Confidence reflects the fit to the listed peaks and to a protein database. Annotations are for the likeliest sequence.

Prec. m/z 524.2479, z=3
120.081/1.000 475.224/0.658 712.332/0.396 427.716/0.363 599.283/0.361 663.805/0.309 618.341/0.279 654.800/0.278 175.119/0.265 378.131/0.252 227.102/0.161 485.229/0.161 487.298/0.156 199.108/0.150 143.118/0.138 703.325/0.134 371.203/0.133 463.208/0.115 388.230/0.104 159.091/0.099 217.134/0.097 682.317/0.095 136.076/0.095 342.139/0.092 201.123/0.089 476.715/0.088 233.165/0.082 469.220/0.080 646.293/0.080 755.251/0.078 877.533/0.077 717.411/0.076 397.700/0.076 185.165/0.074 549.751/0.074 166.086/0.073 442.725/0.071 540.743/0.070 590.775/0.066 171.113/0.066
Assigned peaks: 175.119 y1, 388.230 y3, 487.298 y4, 618.341 y5, 717.411 y6, 485.229 y8(2+), 549.751 y9(2+), 599.283 y10(2+), 663.805 y11(2+), 712.332 y12(2+), 475.224 y12(3+), 755.251 b6, 371.203 y3-NH3, 476.715 y8-NH3(2+), 540.743 y9-H2O(2+), 590.775 y10-NH3(2+), 654.800 y11-H2O(2+), 703.325 y12-H2O(2+), 217.134 a2, 199.108 internal-PE-CO, 227.102 internal-PE, 120.081 Imm-F
Likeliest peptide: FPEVEDVVMVNVR with a calcium ion in place of two protons (+37.947 Da) (unlocalised) 0.90

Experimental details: Derived from Homo sapiens. Sample conditions: strain: HBMEC (human brain microvascular endothelial cells). Digestion was done with trypsin. Fragment spectra were generated by HCD and measured on Q Exactive HF.